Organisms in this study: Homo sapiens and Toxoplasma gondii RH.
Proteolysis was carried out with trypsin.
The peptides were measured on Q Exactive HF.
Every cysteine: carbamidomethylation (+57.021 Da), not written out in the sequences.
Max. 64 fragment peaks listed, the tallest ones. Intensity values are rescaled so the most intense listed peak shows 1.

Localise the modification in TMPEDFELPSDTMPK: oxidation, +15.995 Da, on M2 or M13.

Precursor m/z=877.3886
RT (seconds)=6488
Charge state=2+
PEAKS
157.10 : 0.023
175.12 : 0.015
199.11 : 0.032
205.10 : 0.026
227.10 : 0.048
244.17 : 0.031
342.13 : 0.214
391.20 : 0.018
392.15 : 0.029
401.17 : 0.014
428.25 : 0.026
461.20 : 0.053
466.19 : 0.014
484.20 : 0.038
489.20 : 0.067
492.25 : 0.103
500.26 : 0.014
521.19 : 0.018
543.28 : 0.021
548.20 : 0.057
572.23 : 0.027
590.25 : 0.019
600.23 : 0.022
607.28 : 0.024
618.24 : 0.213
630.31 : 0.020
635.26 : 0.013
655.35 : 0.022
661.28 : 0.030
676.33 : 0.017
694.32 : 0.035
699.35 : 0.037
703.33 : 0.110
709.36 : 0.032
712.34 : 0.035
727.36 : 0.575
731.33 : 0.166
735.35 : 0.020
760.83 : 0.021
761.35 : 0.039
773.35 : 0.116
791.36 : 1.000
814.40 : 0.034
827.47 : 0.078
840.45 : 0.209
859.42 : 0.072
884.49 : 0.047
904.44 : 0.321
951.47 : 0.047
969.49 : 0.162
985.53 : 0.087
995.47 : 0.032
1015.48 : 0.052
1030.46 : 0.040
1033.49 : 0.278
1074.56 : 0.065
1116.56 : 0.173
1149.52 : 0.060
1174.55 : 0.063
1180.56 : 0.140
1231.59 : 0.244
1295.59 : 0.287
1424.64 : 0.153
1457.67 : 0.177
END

Answer: M13 (TMPEDFELPSDTM[+15.9949]PK). Ion(s) y7 at 791.36, y8 at 904.44 and y11 at 1295.59: match for M13, no match for M2.

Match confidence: 99%
Fragment assignments:
199.11	int. PE-CO
205.10	a2
227.10	int. PE
244.17	y2
342.13	int. PED
391.20	y3
392.15	int. EDF
401.17	int. PSDT
428.25	y4-CH4SO
489.20	int. PEDF
492.25	y4
521.19	int. EDFE
543.28	y5-CH4SO
590.25	y5-NH3
607.28	y5
618.24	int. PEDFE
630.31	y6-CH4SO
694.32	y6
727.36	y7-CH4SO
731.33	int. PEDFEL
761.35	y13²⁺
773.35	y7-H2O
791.36	y7
840.45	y8-CH4SO
904.44	y8
969.49	y9-CH4SO
1015.48	y9-H2O
1033.49	y9
1116.56	y10-CH4SO
1180.56	y10
1231.59	y11-CH4SO
1295.59	y11
1424.64	y12